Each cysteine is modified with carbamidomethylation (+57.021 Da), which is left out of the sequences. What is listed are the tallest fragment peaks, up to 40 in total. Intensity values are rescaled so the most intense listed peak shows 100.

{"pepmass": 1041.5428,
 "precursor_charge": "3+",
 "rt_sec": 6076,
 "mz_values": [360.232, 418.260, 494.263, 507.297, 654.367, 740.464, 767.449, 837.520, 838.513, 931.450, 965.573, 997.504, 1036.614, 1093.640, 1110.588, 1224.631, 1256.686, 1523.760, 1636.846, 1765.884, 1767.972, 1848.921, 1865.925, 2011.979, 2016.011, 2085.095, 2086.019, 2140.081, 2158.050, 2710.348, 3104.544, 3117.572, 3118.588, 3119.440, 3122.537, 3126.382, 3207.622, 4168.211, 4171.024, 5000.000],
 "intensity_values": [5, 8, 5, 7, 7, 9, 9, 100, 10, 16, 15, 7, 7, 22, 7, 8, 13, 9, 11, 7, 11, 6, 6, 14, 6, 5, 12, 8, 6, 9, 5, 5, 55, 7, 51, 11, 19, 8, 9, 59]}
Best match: VFLFFIDDLNMPALETYGAQPPIELIR (almost certain)
Modified residues: none | Chemical formula: C148H224N32O40S | Mass error: -4.2 ppm | Explained intensity: 47% | Bonds covered: 17 of 26 | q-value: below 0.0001 | Residues whose order the peaks leave open: V1-L3, P12-A13, P22-R27
Peak identities:
360.232 → b3+
507.297 → b4+
654.367 → b5+
740.464 → y6+
767.449 → b6+
837.520 → y7+
965.573 → y8+
997.504 → b8+
1036.614 → y9+
1093.640 → y10+
1110.588 → b9+
1224.631 → b10+
1256.686 → y11+
1523.760 → b13+
1636.846 → b14+
1765.884 → b15+
1767.972 → y16+
1848.921 → b16-H2O+
2011.979 → b17-H2O+
2158.050 → b19+

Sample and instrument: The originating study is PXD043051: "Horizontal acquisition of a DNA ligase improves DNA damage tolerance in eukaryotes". Sampled organism(s): Adineta vaga. The sample: material: whole animal soluble protein extract. Digestion was done with trypsin. The data come from timsTOF Pro.